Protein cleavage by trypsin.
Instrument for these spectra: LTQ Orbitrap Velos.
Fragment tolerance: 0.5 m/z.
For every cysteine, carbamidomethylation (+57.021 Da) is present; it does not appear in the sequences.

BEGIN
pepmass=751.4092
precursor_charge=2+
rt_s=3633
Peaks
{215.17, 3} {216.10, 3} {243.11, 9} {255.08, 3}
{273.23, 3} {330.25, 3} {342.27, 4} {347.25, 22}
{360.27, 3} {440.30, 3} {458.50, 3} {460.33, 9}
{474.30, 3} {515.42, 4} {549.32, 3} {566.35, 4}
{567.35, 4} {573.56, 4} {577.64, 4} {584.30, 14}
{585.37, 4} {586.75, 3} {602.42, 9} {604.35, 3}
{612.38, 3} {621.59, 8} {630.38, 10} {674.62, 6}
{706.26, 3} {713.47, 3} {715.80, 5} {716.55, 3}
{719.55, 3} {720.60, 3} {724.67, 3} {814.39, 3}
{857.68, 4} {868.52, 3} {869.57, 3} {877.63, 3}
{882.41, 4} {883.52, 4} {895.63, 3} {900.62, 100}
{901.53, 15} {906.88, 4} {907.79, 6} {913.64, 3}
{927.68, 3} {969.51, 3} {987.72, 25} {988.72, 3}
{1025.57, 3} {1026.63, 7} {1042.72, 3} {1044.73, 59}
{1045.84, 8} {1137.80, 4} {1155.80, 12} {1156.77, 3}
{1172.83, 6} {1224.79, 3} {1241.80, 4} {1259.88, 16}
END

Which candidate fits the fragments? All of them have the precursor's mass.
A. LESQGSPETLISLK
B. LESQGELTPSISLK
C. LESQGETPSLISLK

LESQGSPETLISLK (A).

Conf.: 0.99
Assignments:
m/z 900.62: y8
m/z 1044.73: y10
m/z 987.72: y9
m/z 347.25: y3
m/z 1259.88: y12
m/z 901.53: y8 isotope
m/z 584.30: b6-H2O
m/z 1155.80: b11 or y11-NH3
m/z 630.38: y12++
m/z 243.11: b2
m/z 602.42: b6
m/z 460.33: y4
m/z 1045.84: y10 isotope
m/z 1026.63: y10-H2O
m/z 1172.83: y11
m/z 674.62: y6
m/z 515.42: b5
m/z 573.56: y5
m/z 1241.80: y12-H2O
m/z 1137.80: b11-H2O
m/z 988.72: y9 isotope
m/z 440.30: b4-H2O
m/z 458.50: b4
m/z 1025.57: b10-NH3
m/z 1224.79: b12-H2O
m/z 1042.72: b10
m/z 330.25: b3